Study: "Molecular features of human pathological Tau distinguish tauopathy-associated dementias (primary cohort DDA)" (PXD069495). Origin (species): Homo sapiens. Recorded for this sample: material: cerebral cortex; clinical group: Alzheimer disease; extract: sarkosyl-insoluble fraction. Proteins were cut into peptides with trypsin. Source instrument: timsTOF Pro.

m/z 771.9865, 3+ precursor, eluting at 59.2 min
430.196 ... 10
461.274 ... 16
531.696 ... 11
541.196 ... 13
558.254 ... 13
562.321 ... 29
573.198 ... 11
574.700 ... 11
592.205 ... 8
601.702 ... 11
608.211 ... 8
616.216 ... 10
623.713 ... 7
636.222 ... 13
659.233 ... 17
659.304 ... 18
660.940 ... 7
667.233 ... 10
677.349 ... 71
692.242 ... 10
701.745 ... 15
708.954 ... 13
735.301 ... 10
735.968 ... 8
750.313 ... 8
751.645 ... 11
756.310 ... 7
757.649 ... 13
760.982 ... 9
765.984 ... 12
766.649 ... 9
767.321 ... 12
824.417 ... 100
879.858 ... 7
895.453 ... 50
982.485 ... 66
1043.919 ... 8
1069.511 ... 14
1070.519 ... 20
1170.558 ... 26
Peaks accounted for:
* 430.196 = b_4
* 461.274 = y_4
* 558.254 = b_5
* 562.321 = y_5
* 659.304 = y_12^2
* 677.349 = y_6
* 765.984 = precursor-H2O^3
* 824.417 = y_7
* 895.453 = y_8
* 982.485 = y_9
* 1069.511 = y_10
* 1170.558 = y_11
Proposed sequence: DLNSQADSLM(+15.99)TSSAFDTSQVK with an iron(III) ion in place of three protons (+52.911 Da) (unlocalised) 0.90
Organism: Homo sapiens
Neutral mass: 2312.938 Da